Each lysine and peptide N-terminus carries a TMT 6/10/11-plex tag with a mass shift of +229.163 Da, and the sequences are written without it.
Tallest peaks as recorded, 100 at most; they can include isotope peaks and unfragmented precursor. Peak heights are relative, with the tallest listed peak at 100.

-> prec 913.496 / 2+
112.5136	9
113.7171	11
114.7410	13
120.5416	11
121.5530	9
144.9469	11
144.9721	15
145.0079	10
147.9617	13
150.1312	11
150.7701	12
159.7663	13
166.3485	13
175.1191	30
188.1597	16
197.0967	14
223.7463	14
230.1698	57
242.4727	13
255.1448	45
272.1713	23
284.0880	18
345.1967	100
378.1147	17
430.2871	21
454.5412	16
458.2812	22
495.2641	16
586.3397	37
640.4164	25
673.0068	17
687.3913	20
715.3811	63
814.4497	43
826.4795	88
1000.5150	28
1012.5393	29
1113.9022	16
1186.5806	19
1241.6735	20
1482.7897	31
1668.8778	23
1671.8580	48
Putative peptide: DLQEVADGEIAALPR (secure)
Modified residues: only the fixed ones | Explained intensity: 60% | Bonds covered: 9 of 14 | Protein match: 28S ribosomal protein S14, mitochondrial (A0A8C0RAV4) | Protein's organism: Canis lupus | Order not shown by the fragments: A6-D7, G8-E9, I10-L13
Ion assignments:
| m/z | ion |
|---|---|
| 175.1191 | y1 |
| 230.1698 | tag ion |
| 255.1448 | y2-NH3 |
| 272.1713 | y2 |
| 345.1967 | b1 |
| 430.2871 | a2 |
| 458.2812 | b2 |
| 586.3397 | b3 |
| 640.4164 | y6 |
| 687.3913 | a4 |
| 715.3811 | b4 |
| 814.4497 | b5 |
| 826.4795 | y8 |
| 1000.5150 | b7 |
| 1012.5393 | y10 |
| 1186.5806 | b9 |

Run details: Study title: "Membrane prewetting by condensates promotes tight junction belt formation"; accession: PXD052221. Organism: Canis lupus familiaris. Sample conditions: strain: MDCK-II. The digest was prepared with trypsin. Note that the instrument was Orbitrap Fusion Lumos.